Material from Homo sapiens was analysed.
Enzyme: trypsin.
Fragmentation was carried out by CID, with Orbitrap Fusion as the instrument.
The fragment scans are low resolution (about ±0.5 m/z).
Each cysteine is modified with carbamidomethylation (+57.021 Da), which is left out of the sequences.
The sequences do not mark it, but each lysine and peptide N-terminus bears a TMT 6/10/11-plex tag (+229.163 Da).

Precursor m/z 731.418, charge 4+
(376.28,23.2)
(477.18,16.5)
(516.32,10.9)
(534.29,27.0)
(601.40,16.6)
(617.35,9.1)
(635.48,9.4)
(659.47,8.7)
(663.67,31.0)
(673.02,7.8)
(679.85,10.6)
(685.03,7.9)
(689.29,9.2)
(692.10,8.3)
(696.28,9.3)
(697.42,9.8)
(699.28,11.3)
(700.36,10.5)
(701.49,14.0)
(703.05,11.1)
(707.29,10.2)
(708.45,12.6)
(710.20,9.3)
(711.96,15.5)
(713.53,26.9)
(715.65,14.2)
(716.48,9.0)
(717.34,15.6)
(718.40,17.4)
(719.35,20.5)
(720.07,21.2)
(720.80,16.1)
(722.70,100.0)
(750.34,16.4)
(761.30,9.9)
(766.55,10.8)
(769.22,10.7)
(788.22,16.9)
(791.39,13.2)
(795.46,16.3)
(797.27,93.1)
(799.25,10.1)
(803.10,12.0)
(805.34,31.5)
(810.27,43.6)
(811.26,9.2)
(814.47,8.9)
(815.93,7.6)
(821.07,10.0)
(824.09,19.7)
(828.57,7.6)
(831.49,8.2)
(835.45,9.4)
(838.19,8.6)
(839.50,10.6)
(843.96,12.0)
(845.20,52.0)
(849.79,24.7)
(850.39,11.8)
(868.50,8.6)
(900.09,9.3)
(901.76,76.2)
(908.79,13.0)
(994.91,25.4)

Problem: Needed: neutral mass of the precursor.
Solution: M = (m/z − 1.00728) × 4 = 2921.643 Da.

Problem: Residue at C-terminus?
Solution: Lysine, i.e. K.

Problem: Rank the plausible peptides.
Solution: DLLLAIHPPNYIVLWNADTGTK
Est. probability: 99%

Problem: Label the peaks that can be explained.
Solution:
376.28,y1
477.18,y2
516.32,y3-18
534.29,y3
635.48,y4
750.34,y5
795.46,b12^2
805.34,y12^2
845.20,b13^2
868.50,b6
901.76,b14^2

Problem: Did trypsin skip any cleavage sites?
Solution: Missed sites: 0.

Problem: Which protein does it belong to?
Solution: WD repeat-containing protein 11 (WDR11, Q9BZH6), residues 130 to 151.

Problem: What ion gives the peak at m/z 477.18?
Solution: m/z 477.18 is assigned as y2, that is, the last 2 residues (TK), charge 1+.